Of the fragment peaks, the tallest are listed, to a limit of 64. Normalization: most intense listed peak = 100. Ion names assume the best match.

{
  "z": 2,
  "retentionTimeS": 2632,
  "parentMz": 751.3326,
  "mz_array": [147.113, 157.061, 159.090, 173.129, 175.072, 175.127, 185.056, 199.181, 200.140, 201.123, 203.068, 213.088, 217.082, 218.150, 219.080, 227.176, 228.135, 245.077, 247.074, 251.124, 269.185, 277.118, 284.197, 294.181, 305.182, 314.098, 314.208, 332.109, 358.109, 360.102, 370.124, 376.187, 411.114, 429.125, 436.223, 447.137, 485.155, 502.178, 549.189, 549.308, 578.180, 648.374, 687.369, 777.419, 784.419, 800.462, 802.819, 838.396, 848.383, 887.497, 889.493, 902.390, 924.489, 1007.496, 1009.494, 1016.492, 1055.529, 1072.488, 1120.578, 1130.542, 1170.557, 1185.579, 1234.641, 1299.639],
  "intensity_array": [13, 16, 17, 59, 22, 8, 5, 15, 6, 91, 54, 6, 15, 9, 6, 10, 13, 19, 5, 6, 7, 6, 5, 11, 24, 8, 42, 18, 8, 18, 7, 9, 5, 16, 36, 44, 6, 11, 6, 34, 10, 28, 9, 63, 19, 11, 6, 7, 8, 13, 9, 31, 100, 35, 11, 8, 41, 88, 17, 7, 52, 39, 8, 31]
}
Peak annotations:
m/z 147.113: y1 +K
m/z 218.150: y2 +A
m/z 305.182: y3 +S
m/z 436.223: y4 +M
m/z 549.308: y5 +I
m/z 648.374: y6 +V
m/z 777.419: y7 +E
m/z 924.489: y8 +F
m/z 1055.529: y9 +M
m/z 1170.557: y10 +D
m/z 203.068: b2 +SD
m/z 332.109: b3 +E
m/z 447.137: b4 +D
m/z 578.180: b5 +M
m/z 200.140: y2-H2O
m/z 201.123: y2-NH3
m/z 185.056: b2-H2O
m/z 314.098: b3-H2O
m/z 429.125: b4-H2O
m/z 175.072: a2
m/z 217.082: internal DE-CO
m/z 219.080: internal MS
m/z 245.077: internal DE
m/z 247.074: internal DM
m/z 277.118: internal FE
m/z 360.102: internal DED
m/z 376.187: internal FEV
First choice: SDEDMFEVIMSAK
Conf.: 0.99
Monoisotopic mass: 1500.6476 Da
Intensity explained: 55%
Backbone bonds with an ion: 11 of 12
Stretches of unproven order: S1-D2

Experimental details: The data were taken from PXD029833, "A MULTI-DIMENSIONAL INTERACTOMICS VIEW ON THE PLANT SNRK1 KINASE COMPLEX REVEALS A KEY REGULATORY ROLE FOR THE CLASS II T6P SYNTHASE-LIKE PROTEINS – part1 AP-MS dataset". Taxonomy: Arabidopsis thaliana. Proteolytic enzyme: trypsin.